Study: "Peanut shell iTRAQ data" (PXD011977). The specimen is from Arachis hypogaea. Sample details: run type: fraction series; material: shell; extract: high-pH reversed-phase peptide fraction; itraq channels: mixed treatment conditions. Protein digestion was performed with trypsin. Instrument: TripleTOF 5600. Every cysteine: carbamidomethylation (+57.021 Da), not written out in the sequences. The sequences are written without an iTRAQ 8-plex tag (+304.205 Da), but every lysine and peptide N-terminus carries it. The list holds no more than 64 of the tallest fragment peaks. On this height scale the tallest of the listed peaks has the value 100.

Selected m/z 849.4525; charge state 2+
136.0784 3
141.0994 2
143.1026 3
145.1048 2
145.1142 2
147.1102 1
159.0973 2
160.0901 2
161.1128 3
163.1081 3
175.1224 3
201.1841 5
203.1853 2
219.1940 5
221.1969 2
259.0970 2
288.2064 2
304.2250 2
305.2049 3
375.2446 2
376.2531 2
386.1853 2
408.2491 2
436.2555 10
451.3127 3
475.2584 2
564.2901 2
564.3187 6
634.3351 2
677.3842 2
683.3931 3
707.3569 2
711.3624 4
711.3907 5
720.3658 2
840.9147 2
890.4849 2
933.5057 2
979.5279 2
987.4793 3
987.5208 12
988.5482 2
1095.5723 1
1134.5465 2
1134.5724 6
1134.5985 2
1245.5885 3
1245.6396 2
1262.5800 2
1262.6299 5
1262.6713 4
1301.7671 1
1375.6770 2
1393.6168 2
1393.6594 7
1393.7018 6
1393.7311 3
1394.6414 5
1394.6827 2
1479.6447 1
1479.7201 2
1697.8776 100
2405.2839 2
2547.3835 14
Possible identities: {"MQFPGISEESLR": 0.99}
Chemical formula: C67[13C]7H120N19[15N]O23S | Theoretical neutral mass: 1696.8761 Da | Share of listed intensity explained: 23% | Bonds covered: 8 of 11 | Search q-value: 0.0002
Peak labels:
175.12 y1
288.21 y2
375.24 y3
436.26 b1
564.32 b2
683.39 a3
711.39 b3
720.37 y6
890.48 y8
987.52 y9
1134.57 y10
1245.59 y11-NH3
1262.63 y11
1393.66 b10-NH3